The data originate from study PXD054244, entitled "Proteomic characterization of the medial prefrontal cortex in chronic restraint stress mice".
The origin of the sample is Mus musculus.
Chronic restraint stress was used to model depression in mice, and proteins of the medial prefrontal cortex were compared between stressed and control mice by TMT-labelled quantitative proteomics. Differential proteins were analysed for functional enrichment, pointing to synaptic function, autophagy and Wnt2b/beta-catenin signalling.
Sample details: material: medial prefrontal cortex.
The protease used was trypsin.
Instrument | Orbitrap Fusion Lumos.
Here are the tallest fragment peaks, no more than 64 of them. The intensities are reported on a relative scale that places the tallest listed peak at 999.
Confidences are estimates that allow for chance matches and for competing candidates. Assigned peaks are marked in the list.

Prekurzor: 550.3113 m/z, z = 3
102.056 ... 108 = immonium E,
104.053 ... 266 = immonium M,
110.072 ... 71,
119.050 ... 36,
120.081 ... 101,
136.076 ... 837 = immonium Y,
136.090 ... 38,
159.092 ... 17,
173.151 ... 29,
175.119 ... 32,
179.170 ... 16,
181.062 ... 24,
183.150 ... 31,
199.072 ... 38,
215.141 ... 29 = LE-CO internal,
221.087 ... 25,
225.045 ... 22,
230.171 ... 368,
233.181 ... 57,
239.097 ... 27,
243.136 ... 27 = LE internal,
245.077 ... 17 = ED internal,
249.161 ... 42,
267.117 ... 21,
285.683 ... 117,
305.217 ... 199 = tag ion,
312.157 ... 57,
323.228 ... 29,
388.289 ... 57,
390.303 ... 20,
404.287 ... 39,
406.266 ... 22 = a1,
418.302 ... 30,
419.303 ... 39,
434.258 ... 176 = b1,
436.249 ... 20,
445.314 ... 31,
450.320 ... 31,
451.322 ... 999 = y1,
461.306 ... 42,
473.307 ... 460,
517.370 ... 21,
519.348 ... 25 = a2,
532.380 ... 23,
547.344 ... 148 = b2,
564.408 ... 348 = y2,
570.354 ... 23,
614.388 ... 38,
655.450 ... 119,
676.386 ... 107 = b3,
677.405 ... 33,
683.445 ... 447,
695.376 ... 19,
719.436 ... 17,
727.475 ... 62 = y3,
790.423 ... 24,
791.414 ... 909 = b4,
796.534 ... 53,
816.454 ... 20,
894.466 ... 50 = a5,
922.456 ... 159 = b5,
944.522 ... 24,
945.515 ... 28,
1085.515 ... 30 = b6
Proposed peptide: (tmtpro)-ELEDMYLK(tmtpro) 0.99
Formula: C62[13C]14H123N11[15N]4O22S
Calculated monoisotopic mass: 1647.9039 Da
Intensity explained: 61%
Bonds covered: 7 of 7
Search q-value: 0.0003
Protein's organism: Mus musculus
Order not fixed by the main ion series: none